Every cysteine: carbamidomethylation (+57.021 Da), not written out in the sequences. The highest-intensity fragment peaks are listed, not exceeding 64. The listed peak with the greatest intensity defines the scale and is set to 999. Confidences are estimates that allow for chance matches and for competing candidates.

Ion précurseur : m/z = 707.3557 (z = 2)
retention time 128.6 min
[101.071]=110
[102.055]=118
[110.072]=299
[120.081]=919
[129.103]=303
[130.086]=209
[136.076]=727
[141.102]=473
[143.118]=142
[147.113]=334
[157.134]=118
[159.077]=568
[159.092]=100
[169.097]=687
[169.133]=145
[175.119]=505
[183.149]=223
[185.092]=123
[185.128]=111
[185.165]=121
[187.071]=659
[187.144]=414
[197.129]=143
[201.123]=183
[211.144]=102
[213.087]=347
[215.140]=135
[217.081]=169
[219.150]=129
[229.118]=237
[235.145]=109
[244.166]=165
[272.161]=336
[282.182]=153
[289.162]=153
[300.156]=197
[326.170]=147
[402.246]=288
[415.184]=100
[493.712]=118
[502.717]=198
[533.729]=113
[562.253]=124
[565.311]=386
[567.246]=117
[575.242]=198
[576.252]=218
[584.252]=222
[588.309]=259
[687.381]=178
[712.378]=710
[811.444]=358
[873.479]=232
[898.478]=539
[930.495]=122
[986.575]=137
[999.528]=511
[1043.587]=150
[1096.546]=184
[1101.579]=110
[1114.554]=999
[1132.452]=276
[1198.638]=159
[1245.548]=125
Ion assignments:
y1	175.119
y2	289.162
y3	402.246
y4	565.311
y5	712.378
y6	811.444
y7	898.478
y8	999.528
y9	1114.554
b2	187.071
b3	300.156
b4	415.184
y9-H2O	1096.546
a2	159.077
a3	272.161
int. AI-CO	157.134
int. AI	185.128
int. ID-CO	201.123
int. DT	217.081
int. ID	229.118
immonium F	120.081
immonium Y	136.076
Peptide call: DAIDTSVFYLNR
Reliability: 0.99
Also possible: none in contention
Modifications: none; Elemental formula: C63H96N16O21; Calculated mass: 1412.6936 Da; Error: +2.3 ppm; Explained intensity: 52%; Backbone bonds with an ion: 10 of 11; Protein: C-CAP/cofactor C-like domain-containing protein (cas-2, O02096); Residues: 151-162

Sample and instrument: Species in the dataset: Caenorhabditis elegans and Homo sapiens. Proteolysis: trypsin. Tandem mass spectra were obtained on Q Exactive HF by means of HCD fragmentation.